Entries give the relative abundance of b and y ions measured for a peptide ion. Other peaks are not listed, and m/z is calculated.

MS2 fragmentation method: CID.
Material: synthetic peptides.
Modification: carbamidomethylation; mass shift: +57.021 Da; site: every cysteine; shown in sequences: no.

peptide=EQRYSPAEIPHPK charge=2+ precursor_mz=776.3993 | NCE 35
<pre>
1) 244.17 120 <y2>
2) 258.11 10 <b2>
3) 381.22 60 <y3>
4) 414.21 20 <b3>
5) 478.28 250 <y4>
6) 488.27 20 <y9^2+>
7) 537.76 40 <b9^2+>
8) 569.80 10 <y10^2+>
9) 577.27 50 <b4>
10) 586.29 30 <b10^2+>
11) 591.36 280 <y5>
12) 647.85 80 <y11^2+>
13) 654.82 180 <b11^2+>
14) 664.30 60 <b5>
15) 703.35 120 <b12^2+>
16) 711.88 999 <y12^2+>
17) 720.40 50 <y6>
18) 761.36 60 <b6>
19) 832.39 50 <b7>
20) 888.49 40 <y8>
21) 961.44 500 <b8>
22) 975.53 60 <y9>
23) 1074.52 480 <b9>
24) 1138.59 40 <y10>
25) 1171.57 40 <b10>
26) 1294.69 10 <y11>
27) 1308.63 360 <b11>
</pre>

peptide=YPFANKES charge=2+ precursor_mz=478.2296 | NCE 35
<pre>
1) 235.09 20 <y2>
2) 239.12 30 <y4^2+>
3) 261.12 220 <b2>
4) 348.17 200 <y6^2+>
5) 361.19 20 <b6^2+>
6) 363.19 40 <y3>
7) 396.70 999 <y7^2+>
8) 408.19 90 <b3>
9) 425.71 400 <b7^2+>
10) 548.27 190 <y5>
11) 593.27 50 <b5>
12) 695.34 569 <y6>
13) 721.37 110 <b6>
14) 792.39 160 <y7>
15) 850.41 40 <b7>
</pre>

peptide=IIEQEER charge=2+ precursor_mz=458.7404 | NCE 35
<pre>
1) 175.12 60 <y1>
2) 227.18 280 <b2>
3) 304.16 70 <y2>
4) 345.66 30 <y5^2+>
5) 356.22 50 <b3>
6) 402.20 50 <y6^2+>
7) 433.20 70 <y3>
8) 484.28 20 <b4>
9) 561.26 150 <y4>
10) 613.32 30 <b5>
11) 690.31 999 <y5>
12) 742.36 40 <b6>
13) 803.39 60 <y6>
</pre>

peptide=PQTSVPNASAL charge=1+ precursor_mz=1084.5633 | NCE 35
<pre>
1) 327.17 30 <b3>
2) 513.27 50 <b5>
3) 572.30 999 <y6>
4) 671.37 60 <y7>
5) 724.36 20 <b7>
6) 758.40 10 <y8>
7) 795.40 50 <b8>
8) 859.45 40 <y9>
9) 882.43 40 <b9>
10) 953.47 80 <b10>
</pre>

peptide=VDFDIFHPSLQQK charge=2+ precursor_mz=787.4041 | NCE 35
<pre>
1) 275.17 10 <y2>
2) 362.17 10 <b3>
3) 403.23 20 <y3>
4) 419.23 20 <y7^2+>
5) 477.20 100 <b4>
6) 492.77 10 <y8^2+>
7) 516.31 40 <y4>
8) 549.31 60 <y9^2+>
9) 590.28 70 <b5>
10) 603.35 70 <y5>
11) 606.82 40 <y10^2+>
12) 680.36 699 <y11^2+>
13) 700.40 999 <y6>
14) 714.35 10 <b12^2+>
15) 737.35 150 <b6>
16) 837.46 370 <y7>
17) 874.41 490 <b7>
18) 971.46 20 <b8>
19) 984.53 450 <y8>
20) 1058.49 20 <b9>
21) 1097.61 90 <y9>
22) 1171.58 50 <b10>
23) 1212.64 30 <y10>
24) 1299.64 80 <b11>
25) 1359.71 10 <y11>
26) 1427.70 60 <b12>
</pre>

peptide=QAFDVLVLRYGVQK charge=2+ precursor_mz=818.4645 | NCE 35
<pre>
1) 275.17 80 <y2>
2) 347.17 80 <b3>
3) 374.24 60 <y3>
4) 431.26 160 <y4>
5) 432.26 50 <y7^2+>
6) 462.20 150 <b4>
7) 481.79 30 <y8^2+>
8) 521.81 30 <b9^2+>
9) 538.33 60 <y9^2+>
10) 561.27 120 <b5>
11) 587.87 400 <y10^2+>
12) 594.32 450 <y5>
13) 603.34 30 <b10^2+>
14) 631.85 40 <b11^2+>
15) 645.38 170 <y11^2+>
16) 674.35 160 <b6>
17) 681.38 70 <b12^2+>
18) 718.92 589 <y12^2+>
19) 745.41 410 <b13^2+>
20) 750.43 689 <y6>
21) 754.44 509 <y13^2+>
22) 773.42 160 <b7>
23) 863.51 999 <y7>
24) 886.50 70 <b8>
25) 962.58 849 <y8>
26) 1042.60 370 <b9>
27) 1075.66 889 <y9>
28) 1174.73 490 <y10>
29) 1205.67 150 <b10>
30) 1262.69 100 <b11>
31) 1289.76 190 <y11>
32) 1361.76 350 <b12>
33) 1436.83 150 <y12>
34) 1489.82 130 <b13>
35) 1507.86 50 <y13>
</pre>